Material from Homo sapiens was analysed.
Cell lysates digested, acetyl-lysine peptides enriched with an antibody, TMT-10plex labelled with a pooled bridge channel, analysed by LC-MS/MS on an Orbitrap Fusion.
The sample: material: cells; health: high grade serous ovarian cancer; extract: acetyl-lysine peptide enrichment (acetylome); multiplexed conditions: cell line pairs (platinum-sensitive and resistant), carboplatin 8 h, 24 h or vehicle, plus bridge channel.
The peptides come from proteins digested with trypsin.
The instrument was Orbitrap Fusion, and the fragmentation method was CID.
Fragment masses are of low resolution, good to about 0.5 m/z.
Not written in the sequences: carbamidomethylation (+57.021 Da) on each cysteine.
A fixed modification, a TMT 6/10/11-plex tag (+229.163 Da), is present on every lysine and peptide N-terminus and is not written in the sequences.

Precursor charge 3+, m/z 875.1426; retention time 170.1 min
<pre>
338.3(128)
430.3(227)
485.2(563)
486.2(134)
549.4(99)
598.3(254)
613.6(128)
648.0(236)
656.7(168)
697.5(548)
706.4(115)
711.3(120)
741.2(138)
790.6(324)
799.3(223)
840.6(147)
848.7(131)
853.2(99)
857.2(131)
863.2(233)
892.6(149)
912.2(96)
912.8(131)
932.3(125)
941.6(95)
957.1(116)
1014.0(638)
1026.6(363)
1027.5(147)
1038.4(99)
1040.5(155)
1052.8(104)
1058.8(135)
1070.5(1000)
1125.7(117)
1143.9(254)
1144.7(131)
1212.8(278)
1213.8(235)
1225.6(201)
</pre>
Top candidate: VTPGSGALQGQSVSVWELLFYR
Confidence: very high, 99%
Theoretical neutral mass: 2622.4009 Da
Mass error: +1.9 ppm
Intensity explained: 81%
Bond coverage: 11 of 21
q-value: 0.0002
Species: Homo sapiens
Neutral mass: 2622.406 Da
Explained peaks:
<pre>
338.3(128) "y2"
430.3(227) "b2"
485.2(563) "y3"
486.2(134) "y3 M+1"
549.4(99) "n/a"
598.3(254) "y4"
613.6(128) "b11^2"
648.0(236) "b12-H2O^2"
656.7(168) "b12^2 or y10^2"
697.5(548) "b13-H2O^2"
706.4(115) "b13^2"
711.3(120) "y5"
741.2(138) "n/a"
790.6(324) "b15-H2O^2"
799.3(223) "b7 or b15^2"
840.6(147) "y6"
848.7(131) "n/a"
853.2(99) "n/a"
857.2(131) "n/a"
863.2(233) "n/a"
892.6(149) "b16^2"
912.2(96) "n/a"
912.8(131) "y15^2 or b8"
932.3(125) "n/a"
941.6(95) "n/a"
957.1(116) "b17^2"
1014.0(638) "b18^2"
1026.6(363) "y7"
1027.5(147) "y7 M+1"
1038.4(99) "n/a"
1040.5(155) "b9"
1052.8(104) "n/a"
1058.8(135) "n/a"
1070.5(1000) "b19^2"
1125.7(117) "y8"
1143.9(254) "b20^2"
1144.7(131) "n/a"
1212.8(278) "y9"
1213.8(235) "y9 M+1"
1225.6(201) "b11"
</pre>